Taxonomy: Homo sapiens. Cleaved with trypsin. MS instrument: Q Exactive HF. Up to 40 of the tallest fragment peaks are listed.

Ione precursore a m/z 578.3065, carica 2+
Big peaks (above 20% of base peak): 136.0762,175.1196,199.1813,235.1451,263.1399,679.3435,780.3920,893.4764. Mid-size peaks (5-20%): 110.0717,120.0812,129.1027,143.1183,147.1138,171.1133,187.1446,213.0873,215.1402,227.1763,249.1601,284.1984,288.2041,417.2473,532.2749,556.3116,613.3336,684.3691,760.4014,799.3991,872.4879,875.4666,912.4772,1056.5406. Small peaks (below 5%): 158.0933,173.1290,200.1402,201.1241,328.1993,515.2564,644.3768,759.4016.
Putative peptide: VYLTFDELR (secure, 99%)
Molecular formula: C54H82N12O16
Error: +1.1 ppm
Matched intensity: 69%
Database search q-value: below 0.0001
Protein: Semaphorin-3C (SEMA3C, Q99985)
Order not shown by the fragments: none
Fragment assignments:
- 120.0812: immonium F
- 136.0762: immonium Y
- 158.0933: y1-NH3
- 175.1196: y1
- 187.1446: LT-CO internal
- 215.1402: LT internal
- 235.1451: a2
- 263.1399: b2
- 288.2041: y2
- 417.2473: y3
- 532.2749: y4
- 679.3435: y5
- 780.3920: y6
- 875.4666: y7-H2O
- 893.4764: y7
- 1056.5406: y8